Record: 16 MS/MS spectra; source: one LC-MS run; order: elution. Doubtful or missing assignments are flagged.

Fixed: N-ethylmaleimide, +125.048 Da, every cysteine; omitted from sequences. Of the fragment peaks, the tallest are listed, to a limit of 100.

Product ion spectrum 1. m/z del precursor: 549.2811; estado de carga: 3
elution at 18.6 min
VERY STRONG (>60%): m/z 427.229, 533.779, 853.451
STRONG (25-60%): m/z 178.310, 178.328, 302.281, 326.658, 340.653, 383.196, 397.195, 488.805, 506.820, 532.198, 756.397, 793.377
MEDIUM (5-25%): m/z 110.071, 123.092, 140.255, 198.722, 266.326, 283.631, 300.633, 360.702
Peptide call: HGPHHNIPPSNVPSR [0.90]
Modified residues: none
Fragment annotation: 110.071 = imm. H, 283.631 = b5 2+, 340.653 = b6 2+, 397.195 = b7 2+, 427.229 = y8 2+, 756.397 = y7, 793.377 = b7, 853.451 = y8

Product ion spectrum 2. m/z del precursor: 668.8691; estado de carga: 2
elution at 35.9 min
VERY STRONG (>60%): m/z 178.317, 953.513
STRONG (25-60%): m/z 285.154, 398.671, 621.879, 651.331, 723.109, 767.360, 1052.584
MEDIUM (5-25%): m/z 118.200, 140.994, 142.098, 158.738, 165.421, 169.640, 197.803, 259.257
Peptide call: VGQVTDAQIIHR [0.60]
Fragment annotation: 285.154 = b3, 953.513 = y8, 1052.584 = y9

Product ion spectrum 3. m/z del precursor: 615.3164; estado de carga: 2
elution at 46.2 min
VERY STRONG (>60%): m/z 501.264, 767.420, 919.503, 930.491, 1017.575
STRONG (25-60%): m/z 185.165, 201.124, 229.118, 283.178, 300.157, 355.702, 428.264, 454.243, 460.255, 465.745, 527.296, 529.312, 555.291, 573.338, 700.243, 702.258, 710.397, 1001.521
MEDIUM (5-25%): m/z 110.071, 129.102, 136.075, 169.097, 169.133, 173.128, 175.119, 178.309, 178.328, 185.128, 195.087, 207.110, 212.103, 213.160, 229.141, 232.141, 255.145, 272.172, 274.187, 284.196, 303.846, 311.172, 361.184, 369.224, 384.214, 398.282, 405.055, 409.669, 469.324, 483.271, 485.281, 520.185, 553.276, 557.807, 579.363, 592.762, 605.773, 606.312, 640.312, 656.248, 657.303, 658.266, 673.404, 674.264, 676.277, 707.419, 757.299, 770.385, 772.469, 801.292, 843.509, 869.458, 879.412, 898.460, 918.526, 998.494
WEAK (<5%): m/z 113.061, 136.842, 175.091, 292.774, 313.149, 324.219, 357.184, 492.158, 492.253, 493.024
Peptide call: DLAYGHLVEGR [0.99]
Modified residues: none
Fragment annotation: 110.071 = imm. H, 136.075 = imm. Y, 175.119 = y1, 185.128 = internal LA, 185.165 = internal LV-CO, 195.087 = internal GH, 201.124 = a2, 213.160 = internal LV, 229.118 = b2, 232.141 = y2, 300.157 = b3, 355.702 = y6 2+, 361.184 = y3, 384.214 = y7 2+, 460.255 = y4, 465.745 = y8 2+, 492.253 = y9-H2O 2+, 501.264 = y9 2+, 557.807 = y10 2+, 573.338 = y5, 606.312 = parent-H2O 2+, 657.303 = b6, 710.397 = y6, 767.420 = y7, 770.385 = b7, 869.458 = b8, 930.491 = y8, 998.494 = b9, 1001.521 = y9

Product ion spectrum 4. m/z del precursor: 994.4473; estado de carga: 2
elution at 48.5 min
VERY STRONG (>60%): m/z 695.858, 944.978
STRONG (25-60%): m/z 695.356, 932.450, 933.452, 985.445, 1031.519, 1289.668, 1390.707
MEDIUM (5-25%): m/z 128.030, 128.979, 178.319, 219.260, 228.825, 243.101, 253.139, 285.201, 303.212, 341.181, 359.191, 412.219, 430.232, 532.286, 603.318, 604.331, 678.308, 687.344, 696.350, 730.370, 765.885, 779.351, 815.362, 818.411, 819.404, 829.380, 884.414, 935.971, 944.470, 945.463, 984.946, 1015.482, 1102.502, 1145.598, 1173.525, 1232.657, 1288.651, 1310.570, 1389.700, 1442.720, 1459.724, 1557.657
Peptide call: GGTFTDVHASWPQENGER [0.60]
Fragment annotation: 678.308 = b7, 815.362 = b8, 829.380 = y7, 985.445 = parent-H2O 2+, 1102.502 = y9, 1173.525 = y10, 1310.570 = y11

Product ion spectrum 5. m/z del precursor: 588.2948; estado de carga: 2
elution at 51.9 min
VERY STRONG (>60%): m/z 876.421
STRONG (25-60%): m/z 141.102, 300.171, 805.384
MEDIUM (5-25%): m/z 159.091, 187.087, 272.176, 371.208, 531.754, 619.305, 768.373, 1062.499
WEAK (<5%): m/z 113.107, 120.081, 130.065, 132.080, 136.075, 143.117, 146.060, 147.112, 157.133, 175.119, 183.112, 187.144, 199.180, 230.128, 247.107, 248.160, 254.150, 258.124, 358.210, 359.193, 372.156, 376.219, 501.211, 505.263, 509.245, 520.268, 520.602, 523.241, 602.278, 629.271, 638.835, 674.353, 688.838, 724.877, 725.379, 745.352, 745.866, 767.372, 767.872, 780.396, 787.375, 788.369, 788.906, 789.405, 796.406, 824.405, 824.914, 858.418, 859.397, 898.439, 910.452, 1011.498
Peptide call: IWAWNEQTK [0.99]
Modified residues: none
Fragment annotation: 147.112 = y1, 159.091 = imm. W, 230.128 = internal WA-CO, 248.160 = y2, 258.124 = internal WA, 272.176 = a2, 300.171 = b2, 358.210 = y3-H2O, 359.193 = y3-NH3, 371.208 = b3, 376.219 = y3, 501.211 = internal AWNE, 505.263 = y4, 523.241 = y8-NH3 2+, 531.754 = y8 2+, 602.278 = y5-NH3, 619.305 = y5, 787.375 = y6-H2O, 805.384 = y6, 858.418 = y7-H2O, 859.397 = y7-NH3, 876.421 = y7, 1062.499 = y8

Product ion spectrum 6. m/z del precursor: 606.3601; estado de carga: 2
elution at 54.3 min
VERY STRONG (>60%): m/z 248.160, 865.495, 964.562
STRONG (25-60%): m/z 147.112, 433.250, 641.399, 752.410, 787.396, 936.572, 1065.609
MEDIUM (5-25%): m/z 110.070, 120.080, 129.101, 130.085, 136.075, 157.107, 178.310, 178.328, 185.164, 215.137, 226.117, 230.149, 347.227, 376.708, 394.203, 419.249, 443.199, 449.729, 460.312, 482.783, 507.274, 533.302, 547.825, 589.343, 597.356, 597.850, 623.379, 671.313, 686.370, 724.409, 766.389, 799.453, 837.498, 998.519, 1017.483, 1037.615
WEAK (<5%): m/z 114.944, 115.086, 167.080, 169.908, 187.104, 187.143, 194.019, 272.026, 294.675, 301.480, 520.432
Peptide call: RYGIVYLVTK [0.99]
Modified residues: none
Fragment annotation: 129.101 = y1-H2O, 130.085 = y1-NH3, 136.075 = imm. Y, 147.112 = y1, 230.149 = y2-H2O, 248.160 = y2, 347.227 = y3, 376.708 = b6 2+, 433.250 = b7 2+, 460.312 = y4, 482.783 = b8 2+, 533.302 = b9 2+, 589.343 = b5, 597.356 = parent-H2O 2+, 597.850 = parent-NH3 2+, 623.379 = y5, 724.409 = a6, 752.410 = b6, 837.498 = a7, 865.495 = b7, 964.562 = b8, 1037.615 = y9-H2O, 1065.609 = b9

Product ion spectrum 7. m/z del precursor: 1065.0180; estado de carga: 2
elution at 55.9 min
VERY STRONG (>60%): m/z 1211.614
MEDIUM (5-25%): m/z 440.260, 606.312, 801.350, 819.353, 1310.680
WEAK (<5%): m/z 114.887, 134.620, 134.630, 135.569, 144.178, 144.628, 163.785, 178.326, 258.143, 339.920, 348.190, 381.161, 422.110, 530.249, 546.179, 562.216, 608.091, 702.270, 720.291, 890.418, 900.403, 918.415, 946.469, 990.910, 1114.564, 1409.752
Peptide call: GVTMSDEVVPPAAGGSAYPPAR [0.90]
Modified residues: none
Fragment annotation: 258.143 = b3, 440.260 = y4, 606.312 = y13 2+, 702.270 = b7-H2O, 720.291 = b7, 801.350 = b8-H2O, 819.353 = b8, 900.403 = b9-H2O, 918.415 = b9, 946.469 = y10, 1114.564 = y12, 1211.614 = y13, 1310.680 = y14, 1409.752 = y15

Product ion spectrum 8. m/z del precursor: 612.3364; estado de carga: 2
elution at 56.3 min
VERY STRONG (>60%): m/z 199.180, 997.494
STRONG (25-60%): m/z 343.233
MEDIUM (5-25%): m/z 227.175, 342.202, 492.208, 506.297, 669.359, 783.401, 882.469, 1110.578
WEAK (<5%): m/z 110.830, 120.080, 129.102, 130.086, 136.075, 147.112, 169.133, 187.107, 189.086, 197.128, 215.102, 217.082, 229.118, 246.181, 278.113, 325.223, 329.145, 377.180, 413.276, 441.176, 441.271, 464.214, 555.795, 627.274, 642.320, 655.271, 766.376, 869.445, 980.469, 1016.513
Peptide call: IIDVNYYPVK [0.99]
Modified residues: none
Fragment annotation: 129.102 = y1-H2O, 130.086 = y1-NH3, 136.075 = imm. Y, 147.112 = y1, 169.133 = internal PV-CO, 187.107 = internal DV-CO, 197.128 = internal PV, 199.180 = a2, 215.102 = internal DV, 227.175 = b2, 229.118 = internal ID, 246.181 = y2, 278.113 = internal NY, 325.223 = y3-H2O, 329.145 = internal DVN, 342.202 = b3, 343.233 = y3, 377.180 = internal VNY, 413.276 = a4, 441.176 = internal NYY, 441.271 = b4, 492.208 = internal DVNY, 506.297 = y4, 555.795 = y9 2+, 669.359 = y5, 766.376 = y6-NH3, 783.401 = y6, 882.469 = y7, 980.469 = y8-NH3, 997.494 = y8, 1110.578 = y9

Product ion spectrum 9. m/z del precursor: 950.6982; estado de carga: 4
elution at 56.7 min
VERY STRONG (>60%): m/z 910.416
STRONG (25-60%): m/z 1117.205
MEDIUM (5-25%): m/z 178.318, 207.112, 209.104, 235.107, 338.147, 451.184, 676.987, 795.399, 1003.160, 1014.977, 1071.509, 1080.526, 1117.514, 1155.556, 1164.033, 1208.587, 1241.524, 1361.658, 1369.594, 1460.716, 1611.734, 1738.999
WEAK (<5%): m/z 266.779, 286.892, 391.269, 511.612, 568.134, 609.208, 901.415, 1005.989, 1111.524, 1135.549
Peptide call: SFTDPGTSSPTPSGPHARPSGQEEALQGIDENLYTR [0.90]
Modified residues: none; Protein match: Proteophosphoglycan ppg4 (FGENESH: predicted gene_10.278, A0A0K3CM84); Location: 434-469; Taxon: Rhodotorula toruloides
Fragment annotation: 207.112 = a2, 209.104 = internal HA, 235.107 = b2, 451.184 = b4, 795.399 = y6, 910.416 = y7, 1003.160 = y28 3+, 1080.526 = y9, 1117.205 = y32 3+, 1155.556 = y33 3+, 1208.587 = y10, 1361.658 = y25 2+, 1460.716 = y27 2+

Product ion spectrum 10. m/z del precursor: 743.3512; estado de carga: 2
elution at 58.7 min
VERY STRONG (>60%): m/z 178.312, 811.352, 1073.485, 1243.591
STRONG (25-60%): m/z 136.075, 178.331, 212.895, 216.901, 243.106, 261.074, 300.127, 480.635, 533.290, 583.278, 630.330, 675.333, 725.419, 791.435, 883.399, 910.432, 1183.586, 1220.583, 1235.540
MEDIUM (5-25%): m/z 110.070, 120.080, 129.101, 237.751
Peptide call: NQGLYVTFEDGSR [0.90]
Modified residues: none
Fragment annotation: 120.080 = imm. F, 136.075 = imm. Y, 243.106 = b2, 300.127 = b3, 675.333 = b6, 811.352 = y7, 910.432 = y8, 1073.485 = y9, 1243.591 = y11

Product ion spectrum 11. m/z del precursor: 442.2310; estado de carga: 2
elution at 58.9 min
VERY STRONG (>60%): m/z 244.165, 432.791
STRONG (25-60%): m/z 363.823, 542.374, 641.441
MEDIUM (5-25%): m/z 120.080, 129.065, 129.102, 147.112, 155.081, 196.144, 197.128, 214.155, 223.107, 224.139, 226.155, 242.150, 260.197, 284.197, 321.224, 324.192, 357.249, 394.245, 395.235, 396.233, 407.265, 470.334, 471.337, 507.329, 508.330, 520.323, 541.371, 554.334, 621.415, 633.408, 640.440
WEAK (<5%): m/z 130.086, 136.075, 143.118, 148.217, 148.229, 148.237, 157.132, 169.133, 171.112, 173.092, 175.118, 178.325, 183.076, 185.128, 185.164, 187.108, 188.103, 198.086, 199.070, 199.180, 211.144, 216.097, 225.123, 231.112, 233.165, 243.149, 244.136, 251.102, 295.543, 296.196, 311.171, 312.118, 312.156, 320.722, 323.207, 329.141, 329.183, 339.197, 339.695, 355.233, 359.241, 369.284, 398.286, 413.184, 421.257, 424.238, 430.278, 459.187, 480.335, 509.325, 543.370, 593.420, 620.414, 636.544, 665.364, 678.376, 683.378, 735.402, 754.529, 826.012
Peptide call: EAEFFLK [0.90]
Modified residues: none
Fragment annotation: 120.080 = imm. F, 129.102 = y1-H2O, 130.086 = y1-NH3, 147.112 = y1, 173.092 = a2, 183.076 = b2-H2O, 260.197 = y2, 312.118 = b3-H2O, 407.265 = y3, 459.187 = b4-H2O, 554.334 = y4, 665.364 = y5-H2O, 683.378 = y5
Further peaks fit a co-eluting peptide: QIVALLPK, 2+, precursor 441.29. Ions: 242.150 = b2, 244.165 = y2, 357.249 = y3, 470.334 = y4, 541.371 = y5, 640.440 = y6

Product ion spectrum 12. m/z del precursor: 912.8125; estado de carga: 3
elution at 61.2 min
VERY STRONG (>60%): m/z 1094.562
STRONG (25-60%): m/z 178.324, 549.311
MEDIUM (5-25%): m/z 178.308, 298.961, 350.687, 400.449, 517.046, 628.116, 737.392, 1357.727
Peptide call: HQVALPPNYPYVPISSHVPPAEPAR [0.60]
Fragment annotation: 549.311 = b5, 737.392 = y7, 1094.562 = y20 2+, 1357.727 = y13

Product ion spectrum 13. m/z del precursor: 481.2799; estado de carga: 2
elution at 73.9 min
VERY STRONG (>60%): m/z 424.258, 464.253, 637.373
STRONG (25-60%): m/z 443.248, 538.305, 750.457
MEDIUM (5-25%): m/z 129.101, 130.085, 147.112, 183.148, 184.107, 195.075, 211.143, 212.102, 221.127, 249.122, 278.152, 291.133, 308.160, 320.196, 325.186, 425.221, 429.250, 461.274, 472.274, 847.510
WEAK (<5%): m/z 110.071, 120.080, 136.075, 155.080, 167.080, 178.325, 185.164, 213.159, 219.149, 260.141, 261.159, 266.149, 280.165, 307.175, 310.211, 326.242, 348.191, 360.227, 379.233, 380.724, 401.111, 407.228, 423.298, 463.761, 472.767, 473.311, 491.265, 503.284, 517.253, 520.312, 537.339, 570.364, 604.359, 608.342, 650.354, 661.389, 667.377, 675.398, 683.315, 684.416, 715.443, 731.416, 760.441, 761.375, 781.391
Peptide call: NPLVLFMK [0.99]
Modified residues: none
Fragment annotation: 120.080 = imm. F, 129.101 = y1-H2O, 130.085 = y1-NH3, 147.112 = y1, 183.148 = internal PL-CO, 184.107 = a2, 185.164 = internal LV-CO, 195.075 = b2-NH3, 211.143 = internal PL, 212.102 = b2, 213.159 = internal LV, 260.141 = y2-H2O, 261.159 = internal LF, 278.152 = y2, 307.175 = b3-H2O, 308.160 = b3-NH3, 310.211 = internal PLV, 325.186 = b3, 326.242 = internal LVL, 360.227 = internal VLF, 407.228 = b4-NH3, 423.298 = internal PLVL, 424.258 = b4, 425.221 = y3, 472.274 = parent-H2O 2+, 472.767 = parent-NH3 2+, 473.311 = internal LVLF, 491.265 = internal VLFM, 520.312 = b5-NH3, 537.339 = b5, 538.305 = y4, 570.364 = internal PLVLF, 637.373 = y5, 667.377 = b6-NH3, 750.457 = y6, 847.510 = y7

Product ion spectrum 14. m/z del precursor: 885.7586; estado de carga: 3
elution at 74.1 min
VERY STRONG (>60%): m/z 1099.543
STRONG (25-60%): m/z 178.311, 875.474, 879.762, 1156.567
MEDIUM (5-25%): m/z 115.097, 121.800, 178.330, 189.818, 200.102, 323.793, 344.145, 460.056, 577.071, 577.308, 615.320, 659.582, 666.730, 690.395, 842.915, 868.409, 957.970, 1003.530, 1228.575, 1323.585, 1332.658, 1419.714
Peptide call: DDINPVSMVHQSPTMQGQLPGFTR [0.90]
Modified residues: none
Fragment annotation: 344.145 = b3, 577.308 = y5, 690.395 = y6, 842.915 = y15 2+, 875.474 = y8, 879.762 = parent-H2O 3+, 957.970 = y17 2+, 1003.530 = y9, 1099.543 = y20 2+, 1156.567 = y21 2+, 1419.714 = y13

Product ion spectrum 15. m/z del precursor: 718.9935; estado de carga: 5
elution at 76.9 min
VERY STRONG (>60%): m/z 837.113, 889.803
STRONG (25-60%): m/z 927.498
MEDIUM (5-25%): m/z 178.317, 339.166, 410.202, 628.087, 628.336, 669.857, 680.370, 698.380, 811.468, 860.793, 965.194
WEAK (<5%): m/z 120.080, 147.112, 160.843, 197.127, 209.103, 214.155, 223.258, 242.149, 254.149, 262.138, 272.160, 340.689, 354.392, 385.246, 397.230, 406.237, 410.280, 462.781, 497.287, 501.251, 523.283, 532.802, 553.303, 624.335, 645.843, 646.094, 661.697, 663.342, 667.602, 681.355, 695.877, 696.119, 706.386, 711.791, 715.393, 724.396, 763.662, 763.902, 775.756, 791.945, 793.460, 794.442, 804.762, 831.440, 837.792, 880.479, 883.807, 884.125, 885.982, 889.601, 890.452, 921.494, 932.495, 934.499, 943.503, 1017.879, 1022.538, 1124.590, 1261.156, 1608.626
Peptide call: QLNALSALLSAPSAHPRPSTPLRPFSAVSPPPADK [0.90]
Modified residues: none
Fragment annotation: 120.080 = imm. F, 147.112 = y1, 209.103 = internal AH, 214.155 = a2, 242.149 = b2, 254.149 = internal ALS-H2O, 262.138 = y2, 272.160 = internal ALS, 339.166 = b3-NH3, 385.246 = internal LSAL, 410.202 = b4-NH3, 523.283 = b5-NH3, 624.335 = y6, 680.370 = b7-H2O, 681.355 = b7-NH3, 698.380 = b7, 706.386 = y20 3+, 715.393 = parent-H2O 5+, 775.756 = y22 3+, 793.460 = b8-H2O, 794.442 = b8-NH3, 804.762 = y23 3+, 811.468 = b8, 837.113 = y24 3+, 860.793 = y25 3+, 889.803 = y26 3+, 927.498 = y27 3+, 932.495 = y18 2+, 965.194 = y28 3+, 1017.879 = y30 3+

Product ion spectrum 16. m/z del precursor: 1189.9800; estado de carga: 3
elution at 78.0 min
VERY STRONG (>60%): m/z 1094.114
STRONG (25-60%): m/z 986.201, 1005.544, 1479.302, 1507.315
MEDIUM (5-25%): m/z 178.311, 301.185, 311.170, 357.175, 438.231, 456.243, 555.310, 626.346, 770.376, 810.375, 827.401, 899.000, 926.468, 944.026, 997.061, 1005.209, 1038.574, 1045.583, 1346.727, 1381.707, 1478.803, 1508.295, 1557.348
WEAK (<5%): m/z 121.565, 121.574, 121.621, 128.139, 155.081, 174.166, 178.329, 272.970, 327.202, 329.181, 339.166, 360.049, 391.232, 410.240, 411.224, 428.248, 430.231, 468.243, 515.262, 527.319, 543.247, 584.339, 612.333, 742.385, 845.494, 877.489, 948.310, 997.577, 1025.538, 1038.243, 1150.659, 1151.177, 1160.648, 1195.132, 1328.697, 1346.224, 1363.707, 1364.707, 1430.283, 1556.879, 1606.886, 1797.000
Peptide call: EGGIVVGPPAGGYNIPPPVPGATGPRPLPAGVPVEPGK [0.90]
Modified residues: none
Fragment annotation: 155.081 = internal GP, 301.185 = y3, 327.202 = internal GGIV, 329.181 = a4, 339.166 = b4-H2O, 357.175 = b4, 391.232 = internal PPPV, 428.248 = a5, 430.231 = y4, 438.231 = b5-H2O, 456.243 = b5, 527.319 = a6, 555.310 = b6, 584.339 = a7, 612.333 = b7, 626.346 = y6, 877.489 = b10, 899.000 = y19 2+, 997.061 = y21 2+, 1045.583 = y22 2+, 1094.114 = y23 2+, 1150.659 = y24 2+, 1160.648 = y12, 1346.224 = y28 2+, 1346.727 = y28 2+ M+1, 1363.707 = b15-H2O, 1364.707 = b15-H2O M+1, 1381.707 = b15, 1430.283 = y30 2+, 1478.803 = y31 2+, 1479.302 = y31 2+ M+1, 1507.315 = y32 2+, 1797.000 = y19

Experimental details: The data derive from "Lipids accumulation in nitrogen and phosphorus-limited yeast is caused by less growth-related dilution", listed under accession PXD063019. The study covers Yarrowia lipolytica and Rhodotorula toruloides. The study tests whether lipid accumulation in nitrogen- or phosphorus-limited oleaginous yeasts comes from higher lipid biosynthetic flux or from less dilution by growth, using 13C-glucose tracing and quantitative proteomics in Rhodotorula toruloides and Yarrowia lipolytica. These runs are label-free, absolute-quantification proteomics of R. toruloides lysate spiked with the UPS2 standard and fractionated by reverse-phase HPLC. Digestion protease: trypsin. Which fragmentation method? HCD.